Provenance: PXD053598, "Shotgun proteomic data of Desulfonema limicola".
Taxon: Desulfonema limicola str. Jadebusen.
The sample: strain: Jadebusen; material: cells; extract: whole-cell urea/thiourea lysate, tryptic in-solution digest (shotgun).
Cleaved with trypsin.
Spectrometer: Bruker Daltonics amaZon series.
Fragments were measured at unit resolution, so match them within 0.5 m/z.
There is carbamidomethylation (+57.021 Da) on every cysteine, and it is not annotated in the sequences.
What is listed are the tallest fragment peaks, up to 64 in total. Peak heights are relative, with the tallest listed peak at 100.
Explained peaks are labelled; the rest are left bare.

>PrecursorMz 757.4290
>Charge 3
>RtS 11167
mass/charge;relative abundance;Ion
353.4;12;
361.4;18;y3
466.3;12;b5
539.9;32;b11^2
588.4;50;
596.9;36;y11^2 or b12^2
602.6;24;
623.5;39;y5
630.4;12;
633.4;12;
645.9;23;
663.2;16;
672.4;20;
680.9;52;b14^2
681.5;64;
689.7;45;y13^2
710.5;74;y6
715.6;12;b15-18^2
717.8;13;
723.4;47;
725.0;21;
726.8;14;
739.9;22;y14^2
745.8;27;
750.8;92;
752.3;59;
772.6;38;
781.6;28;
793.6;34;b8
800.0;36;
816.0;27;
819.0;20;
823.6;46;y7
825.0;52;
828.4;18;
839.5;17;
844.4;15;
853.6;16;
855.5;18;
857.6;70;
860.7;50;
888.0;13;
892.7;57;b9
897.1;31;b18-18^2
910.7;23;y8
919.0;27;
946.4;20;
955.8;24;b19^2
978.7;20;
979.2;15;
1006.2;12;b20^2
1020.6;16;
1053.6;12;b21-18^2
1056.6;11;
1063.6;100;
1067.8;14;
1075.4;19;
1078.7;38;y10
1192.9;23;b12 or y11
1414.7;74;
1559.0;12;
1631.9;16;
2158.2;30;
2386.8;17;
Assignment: VPGLVTILVGENPASISYVTLK, 0.90
Error: -12.4 ppm
Intensity explained: 33%
Bonds covered: 11 of 21
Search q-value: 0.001
From protein: Bifunctional protein FolD (folD, A0A975GHJ6)
Precursor neutral mass: 2269.265 Da
Residues whose order the peaks leave open: V1-V5, T6-L8, G10-E11, P13-A14, Y18-V19, L21-K22